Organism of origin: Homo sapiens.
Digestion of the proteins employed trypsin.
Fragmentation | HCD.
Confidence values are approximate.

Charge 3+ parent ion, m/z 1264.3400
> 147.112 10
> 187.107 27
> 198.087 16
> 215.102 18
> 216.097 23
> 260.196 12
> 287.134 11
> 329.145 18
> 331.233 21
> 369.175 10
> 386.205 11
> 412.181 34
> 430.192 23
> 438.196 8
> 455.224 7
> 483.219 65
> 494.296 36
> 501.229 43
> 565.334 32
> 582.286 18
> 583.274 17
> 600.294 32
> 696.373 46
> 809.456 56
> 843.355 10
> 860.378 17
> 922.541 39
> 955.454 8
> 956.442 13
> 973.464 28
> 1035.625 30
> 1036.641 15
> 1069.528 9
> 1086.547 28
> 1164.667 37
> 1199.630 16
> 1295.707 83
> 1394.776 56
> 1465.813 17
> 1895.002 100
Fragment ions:
| m/z | ion |
|---|---|
| 147.112 | y1 |
| 260.196 | y2 |
| 331.233 | y3 |
| 494.296 | y4 |
| 565.334 | y5 |
| 696.373 | y6 |
| 809.456 | y7 |
| 922.541 | y8 |
| 1035.625 | y9 |
| 1164.667 | y10 |
| 1295.707 | y11 |
| 1394.776 | y12 |
| 1465.813 | y13 |
| 1895.002 | y17 |
| 187.107 | internal SV |
| 198.087 | internal NT-H2O |
| 215.102 | internal DV |
| 216.097 | internal NT |
| 287.134 | internal NTA |
| 329.145 | internal DVN |
| 386.205 | internal VNTA |
| 430.192 | internal DVNT |
Peptide: [+43.0058]-ESVRGQDIFIIQTIPRDVNTAVMELLIMAYALK
Estimated confidence: fairly confident
Not ruled out: none
Formula: C169H280N44O50S2; Calculated mass: 3790.0161 Da; Mass error: -4.7 ppm; Matched intensity: 66%; Bond coverage: 14 of 32; Organism: Homo sapiens; Precursor neutral mass: 3789.998 Da